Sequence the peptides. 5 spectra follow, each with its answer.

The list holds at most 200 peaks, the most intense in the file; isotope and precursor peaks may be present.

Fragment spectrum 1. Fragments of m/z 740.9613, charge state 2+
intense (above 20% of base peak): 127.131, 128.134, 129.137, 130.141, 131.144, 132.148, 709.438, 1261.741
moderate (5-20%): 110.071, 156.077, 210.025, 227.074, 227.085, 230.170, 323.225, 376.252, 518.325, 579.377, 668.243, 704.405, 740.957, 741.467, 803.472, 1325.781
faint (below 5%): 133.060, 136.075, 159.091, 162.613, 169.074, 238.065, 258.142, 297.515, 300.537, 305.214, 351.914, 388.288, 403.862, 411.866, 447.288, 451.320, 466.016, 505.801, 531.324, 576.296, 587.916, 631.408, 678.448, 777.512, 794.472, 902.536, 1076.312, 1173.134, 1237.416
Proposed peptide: [+304.2071]-AAAWVVQK[+304.2071]
Confidence: very strong
Marked peaks: 129.137 = reporter, 128.134 = reporter, 130.141 = reporter, 127.131 = reporter, 131.144 = reporter, 132.148 = reporter, 740.957 = precursor(2+), 704.405 = b4, 518.325 = b3, 803.472 = b5, 376.252 = b1, 579.377 = y2, 305.214 = cleaved tag, 159.091 = Imm-W, 447.288 = b2, 777.512 = y4, 902.536 = b6, 678.448 = y3, 451.320 = y1

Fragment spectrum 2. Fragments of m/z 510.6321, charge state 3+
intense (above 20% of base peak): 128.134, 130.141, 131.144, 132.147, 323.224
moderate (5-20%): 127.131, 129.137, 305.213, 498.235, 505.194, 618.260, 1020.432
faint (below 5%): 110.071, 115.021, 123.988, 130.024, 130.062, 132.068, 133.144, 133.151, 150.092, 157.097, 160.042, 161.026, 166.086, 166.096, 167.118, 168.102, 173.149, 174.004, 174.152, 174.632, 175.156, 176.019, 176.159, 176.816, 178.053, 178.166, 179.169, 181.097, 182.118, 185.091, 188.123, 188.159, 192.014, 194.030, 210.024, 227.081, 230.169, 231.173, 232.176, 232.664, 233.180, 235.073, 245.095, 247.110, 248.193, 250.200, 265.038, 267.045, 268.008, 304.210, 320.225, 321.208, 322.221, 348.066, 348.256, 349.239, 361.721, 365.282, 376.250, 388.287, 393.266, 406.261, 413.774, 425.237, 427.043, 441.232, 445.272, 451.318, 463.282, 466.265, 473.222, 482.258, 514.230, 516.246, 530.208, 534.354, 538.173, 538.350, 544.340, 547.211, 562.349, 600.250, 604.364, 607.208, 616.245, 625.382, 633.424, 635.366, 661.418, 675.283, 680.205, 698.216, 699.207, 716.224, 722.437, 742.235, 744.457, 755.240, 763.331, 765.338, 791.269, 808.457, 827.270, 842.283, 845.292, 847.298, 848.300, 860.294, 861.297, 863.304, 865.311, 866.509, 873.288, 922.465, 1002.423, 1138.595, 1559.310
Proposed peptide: [+304.2071]-ASVVM[+15.9949]PSSK[+304.2071]
Confidence: strong
Marked peaks: 130.141 = reporter, 131.144 = reporter, 128.134 = reporter, 132.147 = reporter, 127.131 = reporter, 305.213 = cleaved tag, 129.137 = reporter, 562.349 = b3, 661.418 = b4, 722.437 = y4, 463.282 = b2, 538.350 = y2, 625.382 = y3, 534.354 = a3, 348.256 = a1, 451.318 = y1, 376.250 = b1, 544.340 = b3-H2O, 445.272 = b2-H2O, 361.721 = y4(2+), 633.424 = a4, 133.151 = reporter, 744.457 = b5-CH4SO, 808.457 = b5, 133.144 = reporter

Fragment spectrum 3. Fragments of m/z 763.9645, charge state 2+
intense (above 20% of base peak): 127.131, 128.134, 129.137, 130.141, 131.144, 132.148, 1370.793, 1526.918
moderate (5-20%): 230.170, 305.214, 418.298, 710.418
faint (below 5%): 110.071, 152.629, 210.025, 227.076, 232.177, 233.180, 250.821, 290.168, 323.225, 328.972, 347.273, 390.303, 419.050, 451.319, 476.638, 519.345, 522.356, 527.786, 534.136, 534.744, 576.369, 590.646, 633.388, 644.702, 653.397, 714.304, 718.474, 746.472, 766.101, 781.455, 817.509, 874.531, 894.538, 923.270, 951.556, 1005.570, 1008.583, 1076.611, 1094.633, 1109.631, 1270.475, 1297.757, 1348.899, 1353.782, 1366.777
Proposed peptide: [+304.2071]-LTGGLAGMAK[+304.2071]
Confidence: very strong
Marked peaks: 129.137 = reporter, 128.134 = reporter, 130.141 = reporter, 127.131 = reporter, 131.144 = reporter, 1526.918 = precursor, 132.148 = reporter, 418.298 = b1, 710.418 = y4, 305.214 = cleaved tag, 874.531 = b7, 522.356 = y2, 746.472 = b5, 781.455 = y5, 633.388 = b4, 1005.570 = b8, 451.319 = y1, 817.509 = b6, 519.345 = b2, 1109.631 = y9, 1076.611 = b9, 576.369 = b3, 390.303 = a1, 653.397 = y3, 718.474 = a5, 1008.583 = y8, 951.556 = y7, 894.538 = y6

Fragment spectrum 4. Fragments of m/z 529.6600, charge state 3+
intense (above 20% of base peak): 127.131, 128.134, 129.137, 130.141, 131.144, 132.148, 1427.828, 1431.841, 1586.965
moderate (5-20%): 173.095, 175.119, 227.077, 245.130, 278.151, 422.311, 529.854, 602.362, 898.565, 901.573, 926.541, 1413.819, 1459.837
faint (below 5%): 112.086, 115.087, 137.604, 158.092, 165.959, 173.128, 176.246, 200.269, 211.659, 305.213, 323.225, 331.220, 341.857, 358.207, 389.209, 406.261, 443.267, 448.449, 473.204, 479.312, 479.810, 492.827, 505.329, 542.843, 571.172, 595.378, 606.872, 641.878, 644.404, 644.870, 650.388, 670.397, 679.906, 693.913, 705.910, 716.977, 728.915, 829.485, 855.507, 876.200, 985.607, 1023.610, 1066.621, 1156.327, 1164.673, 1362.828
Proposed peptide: [+304.2071]-TVRPNIVQSIR
Confidence: very strong
Marked peaks: 128.134 = reporter, 1586.965 = precursor, 131.144 = reporter, 127.131 = reporter, 129.137 = reporter, 130.141 = reporter, 132.148 = reporter, 926.541 = y8, 175.119 = y1, 602.362 = y5, 985.607 = b6, 406.261 = b1, 606.872 = b8(2+), 542.843 = b7(2+), 650.388 = b9(2+), 1164.673 = y10-NH3, 331.220 = b3(2+), 305.213 = cleaved tag, 829.485 = y7, 358.207 = y3-NH3, 112.086 = Imm-R-NH3, 158.092 = y1-NH3, 855.507 = b5-NH3, 644.404 = b3-NH3, 641.878 = b9-NH3(2+), 505.329 = b2

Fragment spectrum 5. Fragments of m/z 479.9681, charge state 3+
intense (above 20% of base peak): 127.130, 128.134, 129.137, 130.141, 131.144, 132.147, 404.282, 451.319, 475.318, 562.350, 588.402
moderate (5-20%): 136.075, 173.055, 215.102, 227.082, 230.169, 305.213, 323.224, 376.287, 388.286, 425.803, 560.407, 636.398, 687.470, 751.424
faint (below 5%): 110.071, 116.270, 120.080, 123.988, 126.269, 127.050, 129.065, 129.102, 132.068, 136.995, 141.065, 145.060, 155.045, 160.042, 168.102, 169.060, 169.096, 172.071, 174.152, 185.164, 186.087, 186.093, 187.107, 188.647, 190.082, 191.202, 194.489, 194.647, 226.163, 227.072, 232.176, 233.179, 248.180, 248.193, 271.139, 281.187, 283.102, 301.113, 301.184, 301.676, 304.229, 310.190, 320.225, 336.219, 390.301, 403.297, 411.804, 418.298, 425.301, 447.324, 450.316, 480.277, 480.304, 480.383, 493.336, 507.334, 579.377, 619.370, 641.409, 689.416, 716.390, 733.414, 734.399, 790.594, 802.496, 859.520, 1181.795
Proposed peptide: [+304.2071]-VAIVDGQK[+304.2071]
Confidence: very strong
Marked peaks: 475.318 = b2, 588.402 = b3, 129.137 = reporter, 128.134 = reporter, 451.319 = y1, 127.130 = reporter, 130.141 = reporter, 131.144 = reporter, 132.147 = reporter, 404.282 = b1, 562.350 = y2-NH3, 305.213 = cleaved tag, 751.424 = y4, 636.398 = y3, 560.407 = a3, 687.470 = b4, 215.102 = internal VD, 376.287 = a1, 173.055 = internal DG, 145.060 = internal DG-CO, 733.414 = y4-H2O, 186.087 = internal GQ, 802.496 = b5, 447.324 = a2, 579.377 = y2, 734.399 = y4-NH3, 619.370 = y3-NH3, 226.163 = y1(2+), 310.190 = y3-NH3(2+), 187.107 = internal VD-CO, 301.113 = internal DGQ, 859.520 = b6

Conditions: The protease here was trypsin. Spectra from Orbitrap Exploris 480. Fragment m/z values are singly charged equivalents where a charge could be assigned, and as recorded otherwise.